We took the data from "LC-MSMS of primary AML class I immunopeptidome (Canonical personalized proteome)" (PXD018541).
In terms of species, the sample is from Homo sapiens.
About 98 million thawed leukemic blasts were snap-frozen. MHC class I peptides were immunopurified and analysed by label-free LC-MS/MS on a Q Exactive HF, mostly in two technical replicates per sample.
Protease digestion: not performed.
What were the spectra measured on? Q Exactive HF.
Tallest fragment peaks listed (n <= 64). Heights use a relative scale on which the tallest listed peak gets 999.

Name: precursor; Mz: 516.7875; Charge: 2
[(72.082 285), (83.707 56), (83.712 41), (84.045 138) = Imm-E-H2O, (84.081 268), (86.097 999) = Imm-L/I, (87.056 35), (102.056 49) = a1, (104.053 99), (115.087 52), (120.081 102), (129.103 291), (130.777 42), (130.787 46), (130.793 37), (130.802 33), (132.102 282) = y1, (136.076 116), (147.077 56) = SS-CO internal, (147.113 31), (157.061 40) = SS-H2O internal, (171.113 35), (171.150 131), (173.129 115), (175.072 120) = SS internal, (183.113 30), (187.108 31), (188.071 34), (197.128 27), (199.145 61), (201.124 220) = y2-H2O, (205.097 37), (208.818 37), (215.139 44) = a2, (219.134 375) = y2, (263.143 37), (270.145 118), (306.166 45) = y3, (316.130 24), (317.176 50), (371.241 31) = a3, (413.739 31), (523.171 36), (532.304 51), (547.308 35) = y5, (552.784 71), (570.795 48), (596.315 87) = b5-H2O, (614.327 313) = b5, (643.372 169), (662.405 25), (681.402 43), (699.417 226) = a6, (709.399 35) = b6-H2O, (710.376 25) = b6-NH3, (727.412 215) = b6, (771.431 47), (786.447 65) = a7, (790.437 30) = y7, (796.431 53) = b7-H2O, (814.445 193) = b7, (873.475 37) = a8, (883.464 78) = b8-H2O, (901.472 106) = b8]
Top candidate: ELRSQISSL (99%)
Order not shown by the fragments: E1-L2, R3-S4